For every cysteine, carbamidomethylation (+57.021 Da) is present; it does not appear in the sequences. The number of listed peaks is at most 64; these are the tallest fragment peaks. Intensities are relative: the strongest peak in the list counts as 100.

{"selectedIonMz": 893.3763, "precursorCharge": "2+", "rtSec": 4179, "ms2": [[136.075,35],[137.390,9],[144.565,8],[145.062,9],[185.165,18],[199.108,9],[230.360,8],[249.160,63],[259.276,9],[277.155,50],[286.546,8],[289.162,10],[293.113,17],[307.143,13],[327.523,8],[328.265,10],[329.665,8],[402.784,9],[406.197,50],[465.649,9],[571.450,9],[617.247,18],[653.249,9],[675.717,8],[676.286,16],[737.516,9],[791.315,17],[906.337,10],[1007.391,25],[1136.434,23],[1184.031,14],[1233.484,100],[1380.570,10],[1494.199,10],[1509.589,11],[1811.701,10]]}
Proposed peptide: IYEFPETDDEEENR [near certain, 99%]
Mods: none | Molecular formula: C76H108N18O32 | Precursor mass error: +0.2 ppm | Bond coverage: 9 of 13 | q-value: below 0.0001 | Measured neutral mass: 1784.738 Da
Fragment ions: immonium Y 136.075 | a(2) 249.160 | b(2) 277.155 | y(2) 289.162 | int(YE) 293.113 | b(3) 406.197 | y(10)²⁺ 617.247 | y(5) 676.286 | y(6) 791.315 | y(7) 906.337 | y(8) 1007.391 | y(9) 1136.434 | y(10) 1233.484 | y(12) 1509.589

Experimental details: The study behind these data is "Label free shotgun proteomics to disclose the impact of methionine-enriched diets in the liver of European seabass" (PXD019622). organism=Dicentrarchus labrax. Recorded for this sample: material: liver; time: 85 days of feeding. The protease used was trypsin. The instrument was Q Exactive.